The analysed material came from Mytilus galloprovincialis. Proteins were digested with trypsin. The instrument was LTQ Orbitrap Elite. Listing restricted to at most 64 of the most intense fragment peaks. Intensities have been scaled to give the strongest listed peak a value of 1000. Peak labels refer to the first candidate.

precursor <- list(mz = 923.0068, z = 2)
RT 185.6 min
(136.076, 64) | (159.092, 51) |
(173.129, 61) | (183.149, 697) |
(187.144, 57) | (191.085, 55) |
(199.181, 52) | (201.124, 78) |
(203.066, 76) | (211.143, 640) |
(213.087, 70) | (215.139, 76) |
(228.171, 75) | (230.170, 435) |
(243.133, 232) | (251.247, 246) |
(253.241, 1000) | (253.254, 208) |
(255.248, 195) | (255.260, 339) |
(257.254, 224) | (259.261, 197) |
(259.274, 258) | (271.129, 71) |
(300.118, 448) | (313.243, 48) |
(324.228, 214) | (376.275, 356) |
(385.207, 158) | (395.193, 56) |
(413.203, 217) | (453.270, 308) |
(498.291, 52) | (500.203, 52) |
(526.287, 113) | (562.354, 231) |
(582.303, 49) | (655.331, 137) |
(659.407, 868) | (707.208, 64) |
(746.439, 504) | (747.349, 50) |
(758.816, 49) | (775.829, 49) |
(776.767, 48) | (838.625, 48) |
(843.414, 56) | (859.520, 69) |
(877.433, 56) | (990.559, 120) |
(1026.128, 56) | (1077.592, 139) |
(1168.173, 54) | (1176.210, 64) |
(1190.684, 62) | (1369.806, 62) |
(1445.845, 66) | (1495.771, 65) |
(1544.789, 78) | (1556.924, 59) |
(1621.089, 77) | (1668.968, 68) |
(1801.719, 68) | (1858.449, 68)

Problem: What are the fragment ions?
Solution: 376.275: y1, 562.354: y2, 659.407: y3, 746.439: y4, 859.520: y5, 990.559: y6, 1077.592: y7, 1190.684: y8, 203.066: b2, 300.118: b3, 413.203: b4, 526.287: b5, 655.331: b6, 395.193: b4-H2O, 385.207: a4, 498.291: a5, 324.228: int. PLL, 453.270: int. PLLE, 159.092: Imm-W, 230.170: intact tag

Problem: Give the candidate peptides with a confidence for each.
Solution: SDPLLEISMISPWK(+229.16)
Reliability: 99%
Could also be: none found

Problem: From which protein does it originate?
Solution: Vitellogenin domain-containing protein (MGAL_10B076141, A0A8B6HLJ4), residues 1023 to 1036; it is shared, with other genes numbering 1.

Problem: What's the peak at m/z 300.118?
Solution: You are looking at b3 at m/z 300.118, which corresponds to the first 3 residues (SDP), charge 1+.

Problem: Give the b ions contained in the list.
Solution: b2, b3, b4, b5 and b6.